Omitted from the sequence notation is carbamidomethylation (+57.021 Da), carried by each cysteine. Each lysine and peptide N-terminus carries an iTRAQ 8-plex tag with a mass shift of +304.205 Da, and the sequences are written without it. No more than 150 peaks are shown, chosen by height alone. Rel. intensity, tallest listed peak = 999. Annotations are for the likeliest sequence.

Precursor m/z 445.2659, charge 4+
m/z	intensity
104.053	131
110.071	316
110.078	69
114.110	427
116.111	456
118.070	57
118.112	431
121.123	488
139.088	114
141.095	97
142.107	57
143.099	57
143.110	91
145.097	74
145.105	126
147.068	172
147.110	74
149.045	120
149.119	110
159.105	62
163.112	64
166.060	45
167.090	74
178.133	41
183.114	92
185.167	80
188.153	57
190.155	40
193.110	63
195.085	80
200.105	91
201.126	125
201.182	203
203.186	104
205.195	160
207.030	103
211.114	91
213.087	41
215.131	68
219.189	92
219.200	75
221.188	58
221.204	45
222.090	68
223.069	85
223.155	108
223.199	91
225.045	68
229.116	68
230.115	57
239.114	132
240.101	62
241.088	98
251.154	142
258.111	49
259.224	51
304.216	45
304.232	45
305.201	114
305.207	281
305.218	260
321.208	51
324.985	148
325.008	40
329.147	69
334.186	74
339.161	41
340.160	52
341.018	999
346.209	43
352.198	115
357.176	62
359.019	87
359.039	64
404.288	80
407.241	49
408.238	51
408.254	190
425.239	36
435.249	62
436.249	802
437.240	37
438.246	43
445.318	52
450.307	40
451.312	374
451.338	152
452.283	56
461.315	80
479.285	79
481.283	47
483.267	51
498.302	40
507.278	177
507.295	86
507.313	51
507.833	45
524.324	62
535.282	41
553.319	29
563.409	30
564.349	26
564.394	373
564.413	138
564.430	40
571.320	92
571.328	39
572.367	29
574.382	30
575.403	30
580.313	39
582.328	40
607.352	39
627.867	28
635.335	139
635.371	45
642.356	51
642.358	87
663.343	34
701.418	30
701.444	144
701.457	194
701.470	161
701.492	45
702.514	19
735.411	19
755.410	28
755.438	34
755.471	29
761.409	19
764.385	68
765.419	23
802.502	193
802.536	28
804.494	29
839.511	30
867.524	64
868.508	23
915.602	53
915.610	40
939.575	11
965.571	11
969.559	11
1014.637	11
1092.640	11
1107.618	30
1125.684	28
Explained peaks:
m/z 451.31: y1 +K
m/z 564.39: y2 +L
m/z 701.46: y3 +H
m/z 802.50: y4 +T
m/z 915.60: y5 +L
m/z 1014.64: y6 +V
m/z 507.83: y6^2
m/z 436.25: b1 +M
m/z 507.30: b2 +A
m/z 635.34: b3 +Q
m/z 764.39: b4 +E
m/z 1125.68: y7-H2O
m/z 627.87: y8-NH3^2
m/z 408.25: a1
m/z 479.29: a2
m/z 607.35: a3
m/z 334.19: LTH-H2O internal
m/z 339.16: QEV-H2O internal
m/z 352.20: LTH internal
m/z 357.18: QEV internal
m/z 104.05: M immonium
m/z 110.07: H immonium
m/z 114.11: reporter
m/z 116.11: reporter
m/z 118.11: reporter
Proposed peptide: MAQEVLTHLK, probability 0.99
Mods: only the fixed ones; Chemical formula: C65[13C]14H136N20[15N]2O21S; Intensity explained: 33%; Bonds covered: 9 of 9; Protein match: Importin N-terminal domain-containing protein (XPO1, A0ABI7VS72); Residues: 45-54; Organism: Felis catus; Neutral mass: 1777.034 Da

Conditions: The sample comes from Felis catus. Sample conditions: time: 7 days post-infection. The protease here was trypsin. Instrument of acquisition: TripleTOF 5600.